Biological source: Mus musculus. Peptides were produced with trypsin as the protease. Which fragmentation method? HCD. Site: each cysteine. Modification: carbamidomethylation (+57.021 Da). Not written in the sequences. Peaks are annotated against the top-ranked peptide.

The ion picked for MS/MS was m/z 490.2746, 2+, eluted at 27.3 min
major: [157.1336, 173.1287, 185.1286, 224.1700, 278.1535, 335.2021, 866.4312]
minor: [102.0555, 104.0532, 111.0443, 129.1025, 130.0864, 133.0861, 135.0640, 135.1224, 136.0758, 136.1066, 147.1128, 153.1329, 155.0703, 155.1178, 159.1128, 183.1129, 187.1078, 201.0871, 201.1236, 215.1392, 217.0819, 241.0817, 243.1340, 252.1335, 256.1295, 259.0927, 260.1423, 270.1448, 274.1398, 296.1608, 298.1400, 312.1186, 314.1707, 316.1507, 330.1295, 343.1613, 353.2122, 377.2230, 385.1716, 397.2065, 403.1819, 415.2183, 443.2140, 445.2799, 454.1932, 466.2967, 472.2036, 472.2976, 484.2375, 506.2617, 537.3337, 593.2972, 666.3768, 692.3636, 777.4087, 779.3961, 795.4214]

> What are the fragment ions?
153.1329 = y1 +K[Label:13C(6)], 224.1700 = y2 +A, 353.2122 = y3 +E, 466.2967 = y4 +L, 537.3337 = y5 +A, 666.3768 = y6 +E, 795.4214 = y7 +E, 185.1286 = b2 +AL, 314.1707 = b3 +E, 443.2140 = b4 +E, 135.1224 = y1-H2O, 136.1066 = y1-NH3, 335.2021 = y3-H2O, 777.4087 = y7-H2O, 296.1608 = b3-H2O, 157.1336 = a2, 415.2183 = a4, 312.1186 = int(EEA-H2O), 330.1295 = int(EEA), 102.0555 = E immonium

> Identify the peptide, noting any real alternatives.
ALEEALEAK[Label:13C(6)], 99%

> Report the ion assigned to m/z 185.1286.
m/z 185.1286 represents b2, namely the first 2 residues (AL), charge 1+.

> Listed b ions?
b2, b3 and b4.